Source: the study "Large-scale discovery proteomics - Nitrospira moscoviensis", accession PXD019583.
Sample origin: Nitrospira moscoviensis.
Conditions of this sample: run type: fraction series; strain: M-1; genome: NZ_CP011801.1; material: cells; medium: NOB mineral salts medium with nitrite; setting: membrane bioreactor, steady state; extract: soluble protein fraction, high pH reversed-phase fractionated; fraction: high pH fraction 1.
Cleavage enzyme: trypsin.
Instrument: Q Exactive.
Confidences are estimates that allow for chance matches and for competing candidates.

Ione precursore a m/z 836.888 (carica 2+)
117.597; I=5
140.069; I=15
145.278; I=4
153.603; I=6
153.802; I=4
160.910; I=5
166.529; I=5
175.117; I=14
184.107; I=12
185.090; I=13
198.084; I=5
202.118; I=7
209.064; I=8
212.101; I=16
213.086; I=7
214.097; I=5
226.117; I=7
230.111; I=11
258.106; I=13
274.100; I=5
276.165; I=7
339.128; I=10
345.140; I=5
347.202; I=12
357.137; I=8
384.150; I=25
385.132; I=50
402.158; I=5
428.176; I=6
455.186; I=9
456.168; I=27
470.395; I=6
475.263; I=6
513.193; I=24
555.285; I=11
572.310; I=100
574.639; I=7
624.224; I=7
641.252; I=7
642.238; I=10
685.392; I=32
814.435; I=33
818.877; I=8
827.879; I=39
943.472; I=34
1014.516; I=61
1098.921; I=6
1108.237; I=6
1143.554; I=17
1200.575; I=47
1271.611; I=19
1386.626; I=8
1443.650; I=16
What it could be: {"QTGDAGEAEELPQATR": "99%"}
Chemical formula: C67H109N21O29 | Calculated monoisotopic mass: 1671.7700 Da | Intensity explained: 82% | Bond coverage: 14 of 15 | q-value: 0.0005 | Protein: histidine kinase (NITMOv2_3002, A0A0K2GFP7) | Species: Nitrospira moscoviensis | Measured neutral mass: 1671.761 Da | Order not shown by the fragments: Q1-T2
Fragment ions: y1 = 175.117, a2 = 202.118, b2-H2O = 212.101, b2-NH3 = 213.086, internal-PQ = 226.117, b2 = 230.111, internal-AGE = 258.106, internal-TGD = 274.100, y2 = 276.165, internal-TGDA = 345.140, y3 = 347.202, b4-H2O = 384.150, b4-NH3 = 385.132, b4 = 402.158, b5-H2O = 455.186, b5-NH3 = 456.168, y4 = 475.263, b6-NH3 = 513.193, y5-NH3 = 555.285, y5 = 572.310, b7-H2O = 641.252, b7-NH3 = 642.238, y6 = 685.392, y7 = 814.435, prec-H2O++ = 827.879, y8 = 943.472, y9 = 1014.516, y10 = 1143.554, y11 = 1200.575, y12 = 1271.611, y13 = 1386.626, y14 = 1443.650